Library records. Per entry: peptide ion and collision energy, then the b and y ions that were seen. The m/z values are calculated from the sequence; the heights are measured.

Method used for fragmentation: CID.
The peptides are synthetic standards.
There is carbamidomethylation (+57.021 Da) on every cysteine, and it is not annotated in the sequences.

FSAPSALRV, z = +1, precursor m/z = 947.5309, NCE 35
274.187 2 y2
306.145 1 b3
387.271 5 y3
403.198 2 b4
458.309 5 y4
490.230 4 b5
545.341 2 y5
561.267 5 b6
642.393 33 y6
674.351 8 b7
713.430 16 y7
800.462 7 y8
830.452 100 b8

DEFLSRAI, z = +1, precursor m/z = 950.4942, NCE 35
359.240 1 y3
392.145 5 b3
446.272 1 y4
505.229 2 b4
559.356 1 y5
592.261 1 b5
706.425 42 y6
748.362 18 b6
819.400 7 b7
835.467 100 y7

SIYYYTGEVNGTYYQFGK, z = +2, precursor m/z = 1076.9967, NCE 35
351.203 14 y3
364.187 6 b3
479.261 18 y4
527.250 11 b4
539.254 1 y9^2+
588.788 1 y10^2+
642.325 52 y5
690.313 12 b5
732.344 3 y13^2+
791.361 13 b6
805.388 46 y6
813.875 10 y14^2+
848.383 7 b7
895.407 26 y15^2+
906.436 17 y7
963.457 78 y8
977.425 74 b8
1033.481 1 y17^2+
1076.494 1 b9
1077.500 1 y9
1176.568 79 y10
1190.536 24 b10
1247.558 10 b11
1305.611 30 y11
1348.606 13 b12
1362.632 100 y12
1463.680 97 y13
1511.669 17 b13
1626.743 46 y14
1674.732 16 b14
1789.807 10 y15
1802.791 25 b15
1949.859 26 b16
1952.870 1 y16

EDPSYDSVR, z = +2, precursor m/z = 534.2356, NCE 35
175.119 4 y1
238.627 1 y4^2+
245.077 6 b2
274.187 4 y2
320.158 1 y5^2+
342.130 1 b3
361.219 14 y3
412.201 100 y7^2+
429.162 1 b4
469.714 1 y8^2+
476.246 46 y4
592.225 1 b5
639.310 9 y5
707.252 1 b6
726.342 4 y6
794.284 1 b7
823.394 21 y7
893.352 1 b8
938.421 1 y8

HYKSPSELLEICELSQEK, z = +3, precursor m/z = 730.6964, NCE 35
215.116 1 b3^2+
246.127 1 y4^2+
276.155 9 y2
301.130 8 b2
307.158 1 b5^2+
350.674 1 b6^2+
367.190 1 y6^2+
404.214 14 y3
415.196 3 b7^2+
429.224 2 b3
447.205 7 y7^2+
471.738 12 b8^2+
491.246 71 y4
503.747 6 y8^2+
516.257 4 b4
528.280 46 b9^2+
568.269 2 y9^2+
592.801 80 b10^2+
604.330 22 y5
613.309 1 b5
624.811 3 y10^2+
649.343 68 b11^2+
681.353 3 y11^2+
700.341 4 b6
733.373 1 y6
789.390 1 y13^2+
793.880 40 b13^2+
829.384 5 b7
837.916 8 y14^2+
850.422 97 b14^2+
893.403 100 y7
893.938 100 b15^2+
942.468 6 b8
945.480 3 y16^2+
1006.487 38 y8
1022.488 51 b17^2+
1027.012 10 y17^2+
1055.552 8 b9
1135.530 39 y9
1184.595 7 b10
1248.614 7 y10
1297.679 4 b11
1361.698 2 y11
1457.709 1 b12
1490.741 1 y12
1586.752 1 b13